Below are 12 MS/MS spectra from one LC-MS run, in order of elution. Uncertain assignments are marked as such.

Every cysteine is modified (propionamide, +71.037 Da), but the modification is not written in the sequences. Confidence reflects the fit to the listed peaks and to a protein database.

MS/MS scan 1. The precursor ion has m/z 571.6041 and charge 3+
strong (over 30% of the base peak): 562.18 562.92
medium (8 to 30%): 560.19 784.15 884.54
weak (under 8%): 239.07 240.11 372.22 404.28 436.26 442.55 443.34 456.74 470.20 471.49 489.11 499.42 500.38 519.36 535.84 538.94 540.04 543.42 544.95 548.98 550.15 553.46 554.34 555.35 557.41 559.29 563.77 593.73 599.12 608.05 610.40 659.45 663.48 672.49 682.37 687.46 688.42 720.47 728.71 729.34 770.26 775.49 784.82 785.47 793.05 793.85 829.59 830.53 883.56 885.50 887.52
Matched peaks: y7 at 884.54 | y12++ at 728.71 | y13++ at 793.05 | b7 at 829.59 | b2-H2O at 239.07 | b2-NH3 at 240.11 | b13++ or y13-H2O++ at 784.15 | b7 isotope at 830.53 | y7 isotope at 885.50
Leading candidate: KQIEQSDSDYDKEK
Confidence: secure, 99%

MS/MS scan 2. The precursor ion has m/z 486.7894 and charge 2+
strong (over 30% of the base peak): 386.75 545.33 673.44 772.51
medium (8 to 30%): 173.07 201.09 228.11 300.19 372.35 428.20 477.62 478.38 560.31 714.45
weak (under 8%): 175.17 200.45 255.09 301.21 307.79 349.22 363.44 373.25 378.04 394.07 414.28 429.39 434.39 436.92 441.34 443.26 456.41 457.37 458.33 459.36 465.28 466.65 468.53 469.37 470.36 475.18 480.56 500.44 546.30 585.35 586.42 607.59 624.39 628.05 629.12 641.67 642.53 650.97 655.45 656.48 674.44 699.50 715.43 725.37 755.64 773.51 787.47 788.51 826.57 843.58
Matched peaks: y3 at 349.22 | y5 at 545.33 | y6 at 673.44 | y7 at 772.51 | y7++ at 386.75 | y8++ at 443.26 | b2 at 201.09 | b3 at 300.19 | b4 at 428.20 | b6 at 624.39 | b7 at 725.37 | b8 at 826.57 | y6-H2O at 655.45 | a2 at 173.07 | precursor-H2O++ at 477.62 | b4 isotope at 429.39 | y5 isotope at 546.30 | y6 isotope at 674.44 | y7 isotope at 773.51
Leading candidate: SIVQPVTTK
Confidence: secure, 99%

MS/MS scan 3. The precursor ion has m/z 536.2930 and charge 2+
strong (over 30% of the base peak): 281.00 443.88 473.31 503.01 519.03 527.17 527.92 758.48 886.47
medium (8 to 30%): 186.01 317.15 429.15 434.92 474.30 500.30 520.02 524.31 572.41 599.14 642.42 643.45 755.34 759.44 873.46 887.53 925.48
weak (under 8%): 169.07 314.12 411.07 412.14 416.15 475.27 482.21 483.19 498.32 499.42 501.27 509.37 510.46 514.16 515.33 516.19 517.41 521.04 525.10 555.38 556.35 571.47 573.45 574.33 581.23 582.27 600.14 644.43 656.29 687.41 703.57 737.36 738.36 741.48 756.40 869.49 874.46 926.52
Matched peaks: y3 at 317.15 | y4 at 416.15 | y5 at 473.31 | y6 at 572.41 | y7 at 643.45 | y8 at 758.48 | y9 at 886.47 | y9++ at 443.88 | b2 at 186.01 | b3 at 314.12 | b4 at 429.15 | b5 at 500.30 | b6 at 599.14 | b7 at 656.29 | b8 at 755.34 | b10 at 925.48 | y6-NH3 at 555.38 | y8-NH3 at 741.48 | y9-NH3 at 869.49 | y9-H2O++ at 434.92 | b2-NH3 at 169.07 | b4-H2O at 411.07 | b5-H2O at 482.21 | b6-H2O at 581.23 | b8-H2O at 737.36 | precursor-H2O++ at 527.17 | y5 isotope at 474.30 | y6-NH3 isotope at 556.35 | y6 isotope at 573.45 | b6 isotope at 600.14 | y7 isotope at 644.43 | b8 isotope at 756.40 | y8 isotope at 759.44 | y9 isotope at 887.53 | b10 isotope at 926.52
Leading candidate: GQQDAVGVGLK
Confidence: secure, 99%

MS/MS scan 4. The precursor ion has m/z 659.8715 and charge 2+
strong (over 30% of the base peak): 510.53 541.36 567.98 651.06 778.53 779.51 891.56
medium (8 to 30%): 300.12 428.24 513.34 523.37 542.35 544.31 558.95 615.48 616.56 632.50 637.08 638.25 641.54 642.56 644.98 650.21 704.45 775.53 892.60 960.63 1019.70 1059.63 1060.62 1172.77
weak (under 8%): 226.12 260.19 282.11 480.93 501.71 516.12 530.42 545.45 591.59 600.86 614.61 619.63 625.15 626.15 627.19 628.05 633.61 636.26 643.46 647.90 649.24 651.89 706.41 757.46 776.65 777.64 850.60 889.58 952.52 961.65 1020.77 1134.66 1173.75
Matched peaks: y2 at 260.19 | y5 at 544.31 | y6 at 615.48 | y7 at 778.53 | y8 at 891.56 | y9 at 1019.70 | y9++ at 510.53 | y10 at 1134.66 | y10++ at 567.98 | b3 at 300.12 | b4 at 428.24 | b5 at 541.36 | b6 at 704.45 | b7 at 775.53 | b9 at 960.63 | b10 at 1059.63 | b11 at 1172.77 | y10-H2O++ at 558.95 | b3-H2O at 282.11 | b5-H2O at 523.37 | b7-H2O at 757.46 | a5 at 513.34 | precursor-H2O++ at 651.06 | b5 isotope at 542.35 | y5 isotope at 545.45 | b7 isotope at 776.65 | y7 isotope at 779.51 | y8 isotope at 892.60 | b9 isotope at 961.65 | y9 isotope at 1020.77 | b10 isotope at 1060.62 | b11 isotope at 1173.75
Leading candidate: SPDKIYAGQVIK
Confidence: secure, 99%

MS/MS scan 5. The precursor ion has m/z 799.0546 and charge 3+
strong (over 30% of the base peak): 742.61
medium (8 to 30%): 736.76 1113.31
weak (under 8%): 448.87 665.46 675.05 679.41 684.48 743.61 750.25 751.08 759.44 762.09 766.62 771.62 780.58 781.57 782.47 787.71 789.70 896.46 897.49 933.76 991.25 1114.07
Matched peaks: b14-H2O++ at 762.09 | b13++ or y6 at 742.61
Leading candidate: SVEM[Oxidation]AMVFRESAEGLVHISMR
Confidence: outside chance, 30%
Alternative assignments: SVEMAM[Oxidation]VFRESAEGLVHISMR [outside chance, 20%]; SVEMAMVFRESAEGLVHISM[Oxidation]R [outside chance, 15%]
The doubt is over which residue is modified.

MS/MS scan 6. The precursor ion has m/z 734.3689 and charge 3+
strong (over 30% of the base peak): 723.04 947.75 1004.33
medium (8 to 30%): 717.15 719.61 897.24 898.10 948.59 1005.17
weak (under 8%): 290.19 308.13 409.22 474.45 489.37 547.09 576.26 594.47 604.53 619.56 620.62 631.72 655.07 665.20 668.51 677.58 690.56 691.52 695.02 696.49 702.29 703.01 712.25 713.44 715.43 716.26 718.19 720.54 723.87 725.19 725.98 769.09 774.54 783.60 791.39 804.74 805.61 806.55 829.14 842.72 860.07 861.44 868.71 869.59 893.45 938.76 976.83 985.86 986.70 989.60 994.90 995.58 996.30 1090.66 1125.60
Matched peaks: y4 at 489.37 | y6 at 717.15 | y8 at 861.44 | y9 at 989.60 | y10 at 1090.66 | y13++ at 719.61 | y14++ at 769.09 | y17++ at 897.24 | y18++ at 947.75 | y19++ at 1004.33 | b3 at 308.13 | b4 at 409.22 | b7 at 665.20 | b9 at 893.45 | b6-H2O at 576.26 | y6 isotope at 718.19
Leading candidate: GHITGQAVEAFTQSGIDKEGR
Confidence: secure, 99%

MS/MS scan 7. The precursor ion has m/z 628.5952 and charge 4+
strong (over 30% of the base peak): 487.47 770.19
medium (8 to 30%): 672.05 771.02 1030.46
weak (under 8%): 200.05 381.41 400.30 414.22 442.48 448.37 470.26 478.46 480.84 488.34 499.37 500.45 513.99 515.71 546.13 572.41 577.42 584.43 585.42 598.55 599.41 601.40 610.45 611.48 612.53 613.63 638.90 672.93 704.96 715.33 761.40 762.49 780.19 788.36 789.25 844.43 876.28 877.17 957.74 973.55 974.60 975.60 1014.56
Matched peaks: y5 at 499.37 | y6 at 598.55 | y9 at 973.55 | y9++ at 487.47 | b13++ at 672.05 | b15++ at 770.19 | b18++ at 957.74 | y5 isotope at 500.45 | y6 isotope at 599.41 | y9 isotope at 974.60
Leading candidate: FLEKGEGRPAVSAPVPDYVVPGVK
Confidence: secure, 99%

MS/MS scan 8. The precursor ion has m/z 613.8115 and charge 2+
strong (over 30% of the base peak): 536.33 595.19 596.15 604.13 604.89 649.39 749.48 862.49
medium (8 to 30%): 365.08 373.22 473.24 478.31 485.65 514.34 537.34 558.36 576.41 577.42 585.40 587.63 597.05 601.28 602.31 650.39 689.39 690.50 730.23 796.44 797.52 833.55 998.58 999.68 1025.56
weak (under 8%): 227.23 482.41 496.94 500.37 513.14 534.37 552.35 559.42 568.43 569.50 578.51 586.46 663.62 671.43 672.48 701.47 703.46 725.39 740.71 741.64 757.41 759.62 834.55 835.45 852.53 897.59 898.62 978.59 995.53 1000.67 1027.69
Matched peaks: y4 at 473.24 | y5 at 602.31 | y6 at 749.48 | y7 at 862.49 | y8 at 1025.56 | b3 at 365.08 | b4 at 478.31 | b8 at 995.53 | y5-NH3 at 585.40 | b8-NH3 at 978.59 | y5-NH3 isotope at 586.46
Leading candidate: NSYLFEQLGR
Confidence: secure, 99%

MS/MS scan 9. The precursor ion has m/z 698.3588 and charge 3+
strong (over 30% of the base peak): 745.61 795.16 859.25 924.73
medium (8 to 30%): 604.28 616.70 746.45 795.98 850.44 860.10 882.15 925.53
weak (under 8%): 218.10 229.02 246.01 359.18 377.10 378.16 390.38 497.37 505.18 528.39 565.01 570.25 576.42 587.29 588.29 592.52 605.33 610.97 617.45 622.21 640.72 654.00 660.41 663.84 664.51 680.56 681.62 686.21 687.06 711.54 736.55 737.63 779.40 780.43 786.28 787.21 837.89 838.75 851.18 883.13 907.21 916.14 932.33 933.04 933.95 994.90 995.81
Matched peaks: y7 at 779.40 | y11++ at 576.42 | y14++ at 745.61 | y15++ at 795.16 | y16++ at 859.25 | y17++ at 924.73 | y17+++ at 616.70 | b2 at 246.01 | b3 at 377.10 | b4 at 505.18 | b5 at 604.28 | b16++ at 882.15 | b3-H2O at 359.18 | b5-NH3 at 587.29 | y16-NH3++ or y16-H2O++ at 850.44 | b3 isotope at 378.16 | b5-NH3 isotope at 588.29 | b5 isotope at 605.33
Leading candidate: NMMQVPLQGTTIPHDVVGR
Confidence: secure, 99%

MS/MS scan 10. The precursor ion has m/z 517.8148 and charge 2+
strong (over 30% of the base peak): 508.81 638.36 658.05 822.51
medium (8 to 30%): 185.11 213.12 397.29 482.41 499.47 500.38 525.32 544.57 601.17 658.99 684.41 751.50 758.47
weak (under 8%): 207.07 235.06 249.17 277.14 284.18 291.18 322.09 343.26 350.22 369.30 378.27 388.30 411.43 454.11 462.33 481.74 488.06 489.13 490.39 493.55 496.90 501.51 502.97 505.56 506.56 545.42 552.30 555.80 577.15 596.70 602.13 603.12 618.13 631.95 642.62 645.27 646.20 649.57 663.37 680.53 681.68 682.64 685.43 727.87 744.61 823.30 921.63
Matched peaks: y3 at 291.18 | y4 at 378.27 | y5 at 525.32 | y6 at 638.36 | y7 at 751.50 | y8 at 822.51 | y9 at 921.63 | b2 at 213.12 | b3 at 284.18 | b4 at 397.29 | b7 at 744.61 | a2 at 185.11 | a4 at 369.30 | a5 at 482.41 | precursor-H2O++ at 508.81
Leading candidate: IVALLFSSGK
Confidence: secure, 99%

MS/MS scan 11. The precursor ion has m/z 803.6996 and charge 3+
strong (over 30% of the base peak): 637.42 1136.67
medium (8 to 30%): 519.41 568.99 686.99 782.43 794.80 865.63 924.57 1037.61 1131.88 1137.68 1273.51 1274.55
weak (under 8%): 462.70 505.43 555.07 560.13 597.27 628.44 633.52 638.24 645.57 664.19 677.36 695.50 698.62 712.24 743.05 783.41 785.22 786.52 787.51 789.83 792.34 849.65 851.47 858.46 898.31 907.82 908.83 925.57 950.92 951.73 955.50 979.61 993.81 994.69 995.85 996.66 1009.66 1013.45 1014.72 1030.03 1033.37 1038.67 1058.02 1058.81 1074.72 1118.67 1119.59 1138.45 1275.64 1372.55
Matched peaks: y4 at 597.27 | y5 at 712.24 | y6 at 898.31 | y7 at 1013.45 | y9 at 1273.51 | y9++ at 637.42 | y10 at 1372.55 | y10++ at 686.99 | b6 at 695.50 | b8 at 924.57 | b9 at 1037.61 | b9++ at 519.41 | b10 at 1136.67 | b10++ at 568.99 | b17++ at 1058.02 | b18++ at 1131.88 | b8 isotope at 925.57 | b9 isotope at 1038.67 | b10 isotope at 1137.68 | y9 isotope at 1274.55
Leading candidate: RVNPIDNDIVPYDWDCKM[Oxidation]E
Confidence: secure, 99%

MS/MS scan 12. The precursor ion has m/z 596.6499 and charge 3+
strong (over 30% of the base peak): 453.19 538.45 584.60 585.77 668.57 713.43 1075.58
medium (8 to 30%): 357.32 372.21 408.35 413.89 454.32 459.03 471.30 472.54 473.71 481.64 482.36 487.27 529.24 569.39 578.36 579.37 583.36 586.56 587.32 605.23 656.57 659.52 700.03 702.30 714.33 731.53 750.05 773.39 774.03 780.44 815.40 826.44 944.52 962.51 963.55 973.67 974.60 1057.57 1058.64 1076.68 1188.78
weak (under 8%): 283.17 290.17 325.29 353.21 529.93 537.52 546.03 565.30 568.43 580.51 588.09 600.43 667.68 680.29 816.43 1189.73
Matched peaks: y2 at 290.17 | y3 at 453.19 | y4 at 600.43 | y5 at 713.43 | y5++ at 357.32 | y6 at 826.44 | y6++ at 413.89 | y7++ at 487.27 | y10++ at 656.57 | y11++ at 700.03 | y12++ at 773.39 | b5 at 605.23 | b6 at 702.30 | b7 at 815.40 | b7++ at 408.35 | b8 at 962.51 | b8++ at 481.64 | b9 at 1075.58 | b9++ at 538.45 | b10 at 1188.78 | b11++ at 668.57 | b12++ at 750.05 | b3-H2O at 372.21 | b8-H2O at 944.52 | b9-H2O at 1057.57 | b9-H2O++ at 529.24 | b10-H2O++ at 585.77 | b11-H2O++ at 659.52 | y3 isotope at 454.32 | y5 isotope at 714.33 | b7 isotope at 816.43 | b8 isotope at 963.55 | b9-H2O isotope at 1058.64 | b9 isotope at 1076.68 | b10 isotope at 1189.73
Leading candidate: ELFSQPLFLIFYDR
Confidence: secure, 99%

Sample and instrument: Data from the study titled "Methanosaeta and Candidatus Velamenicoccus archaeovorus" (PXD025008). Experimental condition: run type: fraction series; organism: Methanosaeta and Candidatus Velamenicoccus archaeovorus (enrichment culture); material: cells; medium: methanogenic medium with limonene as carbon source; fraction: gel slice 10. Digested with trypsin. The instrument in this experiment was LTQ Orbitrap Velos; ions were fragmented by CID. Fragment tolerance: 0.5 m/z.